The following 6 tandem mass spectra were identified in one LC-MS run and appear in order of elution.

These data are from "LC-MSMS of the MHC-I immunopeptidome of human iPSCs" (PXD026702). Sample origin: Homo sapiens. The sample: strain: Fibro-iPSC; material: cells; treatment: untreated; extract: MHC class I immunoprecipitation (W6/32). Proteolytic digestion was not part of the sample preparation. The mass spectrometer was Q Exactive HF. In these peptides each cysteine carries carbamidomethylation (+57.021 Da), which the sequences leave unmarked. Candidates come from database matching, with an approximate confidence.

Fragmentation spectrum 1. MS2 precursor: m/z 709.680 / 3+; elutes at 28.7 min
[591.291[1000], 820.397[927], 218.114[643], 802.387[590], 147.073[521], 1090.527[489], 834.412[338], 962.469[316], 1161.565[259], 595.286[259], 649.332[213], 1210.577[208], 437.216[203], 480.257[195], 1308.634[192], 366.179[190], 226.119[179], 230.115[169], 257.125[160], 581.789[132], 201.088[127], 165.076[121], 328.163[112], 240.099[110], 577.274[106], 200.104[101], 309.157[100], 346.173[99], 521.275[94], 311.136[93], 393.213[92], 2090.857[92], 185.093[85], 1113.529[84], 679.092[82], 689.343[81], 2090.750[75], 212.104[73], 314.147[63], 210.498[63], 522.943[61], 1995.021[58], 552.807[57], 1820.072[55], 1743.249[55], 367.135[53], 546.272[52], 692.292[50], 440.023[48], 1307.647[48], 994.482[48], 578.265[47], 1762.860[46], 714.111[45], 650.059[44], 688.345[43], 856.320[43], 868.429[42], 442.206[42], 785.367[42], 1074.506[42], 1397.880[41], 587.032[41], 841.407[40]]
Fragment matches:
mz,ion
820.40,b9
218.11,y2
802.39,b9-H2O
595.29,b7
649.33,internal-PPPTQQ
1210.58,y11
437.22,internal-PGGPQ
366.18,b4-H2O
230.12,b2
201.09,y2-NH3
328.16,y3-H2O
577.27,b7-H2O
200.10,y2-H2O
309.16,b3-H2O
346.17,y3
521.28,internal-PPPTQ
393.21,internal-PPPT
1113.53,y10
212.10,b2-H2O
314.15,internal-QQG
1307.65,y12
442.21,internal-QQGQ
Sequence: QTPGPGGPQPPPTQQGQQQAQ (prob. 0.90)
Backbone bonds with an ion: 7 of 20; Protein match: Far upstream element-binding protein 2 (KHSRP, Q92945); Taxon: Homo sapiens; Stretches of unproven order: Q1-T2, P3-G7, P8-Q9, P12-Q18, A20-Q21

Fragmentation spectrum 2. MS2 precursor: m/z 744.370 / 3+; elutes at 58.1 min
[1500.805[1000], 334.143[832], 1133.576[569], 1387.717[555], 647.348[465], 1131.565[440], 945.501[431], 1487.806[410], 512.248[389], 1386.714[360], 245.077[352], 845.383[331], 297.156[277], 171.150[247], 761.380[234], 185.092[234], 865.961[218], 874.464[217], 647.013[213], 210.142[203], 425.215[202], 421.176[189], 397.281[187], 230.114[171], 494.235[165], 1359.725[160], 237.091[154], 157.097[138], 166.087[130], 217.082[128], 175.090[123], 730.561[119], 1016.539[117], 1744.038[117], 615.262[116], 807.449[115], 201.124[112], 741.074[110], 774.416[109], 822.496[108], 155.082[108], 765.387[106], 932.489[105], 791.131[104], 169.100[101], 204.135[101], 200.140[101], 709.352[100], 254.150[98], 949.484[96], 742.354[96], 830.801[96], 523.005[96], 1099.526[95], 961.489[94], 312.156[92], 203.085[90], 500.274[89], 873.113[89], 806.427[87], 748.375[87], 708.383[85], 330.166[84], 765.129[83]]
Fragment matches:
mz,ion
334.14,y3
1133.58,b10
1387.72,b13+i
512.25,internal-PAQQS
1386.71,b13
845.38,y8
297.16,internal-PAQ
425.22,internal-PAQQ
421.18,y4
237.09,y2
175.09,a2
254.15,internal-PGV
949.48,b18^2
961.49,b8
203.09,b2
Sequence: AMYTLPRQATPGVPAQQSPSM (prob. 0.90)
Backbone bonds with an ion: 7 of 20; Protein match: Lysine-specific histone demethylase 1A (KDM1A, O60341); Taxon: Homo sapiens; Stretches of unproven order: A1-M2, Y3-Q8, A9-T10, P11-V13, P14-Q17, S20-M21

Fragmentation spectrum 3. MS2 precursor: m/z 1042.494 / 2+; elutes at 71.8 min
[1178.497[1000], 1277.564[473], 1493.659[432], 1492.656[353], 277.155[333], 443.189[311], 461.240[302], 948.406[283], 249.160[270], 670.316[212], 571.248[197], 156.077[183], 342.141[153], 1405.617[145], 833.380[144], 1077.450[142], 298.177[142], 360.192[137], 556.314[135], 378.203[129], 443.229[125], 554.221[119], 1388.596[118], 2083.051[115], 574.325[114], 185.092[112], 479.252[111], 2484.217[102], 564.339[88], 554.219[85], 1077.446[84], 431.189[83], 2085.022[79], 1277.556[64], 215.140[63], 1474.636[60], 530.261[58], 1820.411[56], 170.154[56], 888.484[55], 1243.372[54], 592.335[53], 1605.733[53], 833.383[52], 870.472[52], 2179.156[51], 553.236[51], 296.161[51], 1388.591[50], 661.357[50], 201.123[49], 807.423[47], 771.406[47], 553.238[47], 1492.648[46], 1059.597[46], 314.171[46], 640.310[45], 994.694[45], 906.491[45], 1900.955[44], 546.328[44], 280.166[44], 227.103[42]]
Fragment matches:
mz,ion
1178.50,y10
1277.56,y11
1493.66,y13+i
1492.66,y13
277.16,b2
443.19,y4
461.24,b4-H2O
948.41,y8
249.16,a2
670.32,y6
571.25,y5
156.08,y1
342.14,y3
1405.62,y12
833.38,y7
1077.45,y9
360.19,b3-H2O
378.20,b3
554.22,y5-NH3
1388.60,y12-NH3
574.33,b5-H2O
479.25,b4
564.34,a5
215.14,internal-LT
1474.64,y13-H2O
888.48,b8-H2O
592.34,b5
1605.73,y14
553.24,y5-H2O
661.36,b6-H2O
201.12,internal-LS
807.42,b7
906.49,b8
Sequence: YLTTLSQVTEDYVQTGEH (prob. 0.99)
Backbone bonds with an ion: 15 of 17; Protein match: Squalene synthase (FDFT1, P37268); Taxon: Homo sapiens; Stretches of unproven order: Y1-L2, G16-E17

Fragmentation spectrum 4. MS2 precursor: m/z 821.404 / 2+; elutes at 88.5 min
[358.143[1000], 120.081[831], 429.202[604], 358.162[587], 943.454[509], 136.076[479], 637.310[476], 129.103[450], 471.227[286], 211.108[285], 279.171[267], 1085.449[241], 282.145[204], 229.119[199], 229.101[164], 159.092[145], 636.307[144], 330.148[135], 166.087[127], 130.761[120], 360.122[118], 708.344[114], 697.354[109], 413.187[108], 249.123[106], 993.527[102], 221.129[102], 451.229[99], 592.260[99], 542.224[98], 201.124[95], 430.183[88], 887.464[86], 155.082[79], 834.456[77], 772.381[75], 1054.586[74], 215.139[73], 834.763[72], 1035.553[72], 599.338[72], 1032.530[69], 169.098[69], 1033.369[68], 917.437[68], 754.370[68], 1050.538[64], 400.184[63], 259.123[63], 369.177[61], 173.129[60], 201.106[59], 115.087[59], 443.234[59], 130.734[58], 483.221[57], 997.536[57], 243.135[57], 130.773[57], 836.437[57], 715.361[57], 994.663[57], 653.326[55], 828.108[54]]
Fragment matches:
mz,ion
120.08,Imm-F
429.20,b4
358.16,b3
136.08,Imm-Y
211.11,b2-H2O
279.17,y2
229.12,b2
993.53,y9
592.26,b5
201.12,a2
1032.53,y10-H2O
1050.54,y10
400.18,internal-PSSQ
Sequence: (+42.01)-SVEAYGPSSQTLTFL (prob. 0.90)
Backbone bonds with an ion: 6 of 14; Protein match: Regulator of nonsense transcripts 1 (UPF1, Q92900); Taxon: Homo sapiens; Stretches of unproven order: S1-V2, P7-T13, F14-L15

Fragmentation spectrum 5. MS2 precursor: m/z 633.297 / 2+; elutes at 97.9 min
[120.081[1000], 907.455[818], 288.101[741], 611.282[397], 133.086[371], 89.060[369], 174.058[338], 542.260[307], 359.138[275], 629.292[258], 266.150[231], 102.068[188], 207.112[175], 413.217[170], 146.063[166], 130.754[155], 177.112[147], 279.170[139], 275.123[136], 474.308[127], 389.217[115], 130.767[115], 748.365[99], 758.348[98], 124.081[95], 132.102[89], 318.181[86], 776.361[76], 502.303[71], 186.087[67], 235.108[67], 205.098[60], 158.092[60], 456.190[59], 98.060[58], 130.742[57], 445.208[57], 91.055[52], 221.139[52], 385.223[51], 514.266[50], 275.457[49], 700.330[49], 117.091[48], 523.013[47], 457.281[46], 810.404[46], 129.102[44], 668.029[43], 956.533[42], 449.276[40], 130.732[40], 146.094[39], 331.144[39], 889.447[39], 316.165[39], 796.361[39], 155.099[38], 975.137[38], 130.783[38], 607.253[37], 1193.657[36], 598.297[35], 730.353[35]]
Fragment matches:
mz,ion
120.08,Imm-F
907.46,y8
288.10,b2
174.06,b1
542.26,internal-PPAFE
359.14,b3
629.29,internal-PPAFES
266.15,internal-APP
207.11,internal-SF-CO
413.22,internal-PPAF
146.06,a1
279.17,y2
132.10,y1
186.09,internal-NA
235.11,internal-SF
158.09,internal-NA-CO
456.19,b4
445.21,internal-PAFE
810.40,y7
331.14,a3
889.45,y8-H2O
316.17,internal-PAF
607.25,b6-NH3
Sequence: (+42.01)-MNAPPAFESFL (prob. 0.99)
Backbone bonds with an ion: 6 of 10; Stretches of unproven order: P5-S9

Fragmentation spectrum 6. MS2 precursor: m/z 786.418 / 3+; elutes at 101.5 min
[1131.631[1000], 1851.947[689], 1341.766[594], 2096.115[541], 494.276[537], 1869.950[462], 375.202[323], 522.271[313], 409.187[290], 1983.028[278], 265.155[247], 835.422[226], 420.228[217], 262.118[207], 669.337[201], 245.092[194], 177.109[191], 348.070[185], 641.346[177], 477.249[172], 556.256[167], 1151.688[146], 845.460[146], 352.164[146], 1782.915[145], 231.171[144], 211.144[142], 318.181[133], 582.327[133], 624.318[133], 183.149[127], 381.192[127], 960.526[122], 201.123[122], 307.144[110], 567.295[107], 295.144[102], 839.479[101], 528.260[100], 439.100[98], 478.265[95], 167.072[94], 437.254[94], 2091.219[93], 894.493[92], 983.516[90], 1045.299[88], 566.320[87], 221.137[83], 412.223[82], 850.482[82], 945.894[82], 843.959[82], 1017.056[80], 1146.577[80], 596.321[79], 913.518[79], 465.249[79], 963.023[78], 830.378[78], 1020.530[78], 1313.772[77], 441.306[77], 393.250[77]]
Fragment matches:
mz,ion
1851.95,b18-H2O
2096.12,b20
1869.95,b18
375.20,y3
1983.03,b19
835.42,b16^2
262.12,y2
845.46,b8
1782.92,b17
318.18,b3
1146.58,b11
1020.53,y19^2
Sequence: LGFKRGADPGM(+15.99)PEPTVLSLLWG (prob. 0.90)
Backbone bonds with an ion: 8 of 21; Protein match: Mitochondrial import receptor subunit TOM7 homolog (TOMM7, Q9P0U1); Taxon: Homo sapiens; Stretches of unproven order: L1-F3, K4-D8, P9-M11, P12-V16, W21-G22